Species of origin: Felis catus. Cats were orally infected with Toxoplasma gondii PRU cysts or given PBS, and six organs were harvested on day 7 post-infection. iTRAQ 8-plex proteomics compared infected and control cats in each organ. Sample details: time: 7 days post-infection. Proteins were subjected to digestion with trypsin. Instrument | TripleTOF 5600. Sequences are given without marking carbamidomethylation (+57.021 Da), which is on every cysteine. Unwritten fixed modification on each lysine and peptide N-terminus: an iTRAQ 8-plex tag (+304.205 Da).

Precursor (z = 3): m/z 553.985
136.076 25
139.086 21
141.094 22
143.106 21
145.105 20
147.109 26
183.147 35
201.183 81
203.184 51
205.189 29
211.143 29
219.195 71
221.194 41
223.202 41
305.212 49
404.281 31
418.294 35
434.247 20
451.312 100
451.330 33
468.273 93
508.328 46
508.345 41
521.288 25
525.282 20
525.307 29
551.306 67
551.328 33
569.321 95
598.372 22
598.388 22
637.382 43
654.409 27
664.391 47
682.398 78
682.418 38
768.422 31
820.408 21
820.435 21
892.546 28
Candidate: YTLPLMEGK
How sure: 0.99
Mods: only the fixed ones
Calculated mass: 1658.9527 Da
Share of listed intensity explained: 49%
Backbone bonds with an ion: 7 of 8
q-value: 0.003
From protein: C2 domain-containing protein (MYOF, A0ABI7XJ63)
Taxon: Felis catus
Residues the ladder does not order: P4-L5
Fragment matches:
ion	m/z
y1	451.312
b2	569.321
b1	468.273
b3	682.398
b2-H2O	551.306
whole tag	305.212
b3-H2O	664.391
y3	637.382
y2	508.345
LP-CO internal	183.147
y4	768.422
LP internal	211.143
b5	892.546
a3	654.409
Y immonium	136.076